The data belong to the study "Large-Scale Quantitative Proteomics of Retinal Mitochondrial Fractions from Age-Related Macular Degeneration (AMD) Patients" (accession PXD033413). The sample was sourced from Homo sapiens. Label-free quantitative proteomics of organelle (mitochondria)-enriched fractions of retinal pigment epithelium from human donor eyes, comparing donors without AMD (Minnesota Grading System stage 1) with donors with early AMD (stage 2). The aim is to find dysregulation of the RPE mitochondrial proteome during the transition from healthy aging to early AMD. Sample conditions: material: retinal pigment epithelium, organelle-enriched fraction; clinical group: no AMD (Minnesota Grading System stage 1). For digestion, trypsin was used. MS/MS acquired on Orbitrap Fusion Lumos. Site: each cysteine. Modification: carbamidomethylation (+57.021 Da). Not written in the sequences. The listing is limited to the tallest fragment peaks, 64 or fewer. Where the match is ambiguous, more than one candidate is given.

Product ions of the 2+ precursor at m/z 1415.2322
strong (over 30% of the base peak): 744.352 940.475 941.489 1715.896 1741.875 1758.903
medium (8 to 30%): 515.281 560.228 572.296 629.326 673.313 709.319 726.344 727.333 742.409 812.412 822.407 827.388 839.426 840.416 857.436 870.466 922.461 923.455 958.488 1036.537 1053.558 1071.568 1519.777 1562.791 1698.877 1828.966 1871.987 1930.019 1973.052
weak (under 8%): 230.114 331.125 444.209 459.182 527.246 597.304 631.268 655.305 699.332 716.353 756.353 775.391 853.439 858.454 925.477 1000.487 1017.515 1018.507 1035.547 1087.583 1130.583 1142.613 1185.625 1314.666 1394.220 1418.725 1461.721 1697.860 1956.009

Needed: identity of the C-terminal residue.
Lysine, i.e. K.

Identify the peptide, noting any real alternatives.
LATQSNEITIPVTFESR[+0.9840]AQLGGPEAAK
Posterior probability: 0.90

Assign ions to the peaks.
1758.903 (y17); 940.475 (b9-H2O); 1741.875 (y17-NH3); 744.352 (b7); 629.326 (y7); 742.409 (y8); 1053.558 (b10-H2O); 857.436 (b8); 727.333 (b7-NH3); 958.488 (b9); 726.344 (b7-H2O); 572.296 (y6); 870.466 (y9); 515.281 (y5); 839.426 (b8-H2O); 1973.052 (y19); 1562.791 (y15); 1071.568 (b10); 840.416 (b8-NH3); 1871.987 (y18); 230.114 (TQ internal); 444.209 (SNEI internal); 1461.721 (y14); 1185.625 (y12); 1314.666 (y13); 853.439 (y9-NH3); 597.304 (b6-H2O); 331.125 (SNE internal); 1956.009 (y19-NH3); 716.353 (a7); 459.182 (QSNE internal)

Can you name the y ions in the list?
y5, y6, y7, y8, y9, y12, y13, y14, y15, y17, y18 and y19.

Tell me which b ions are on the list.
b7, b8, b9 and b10.

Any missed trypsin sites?
Count: 0.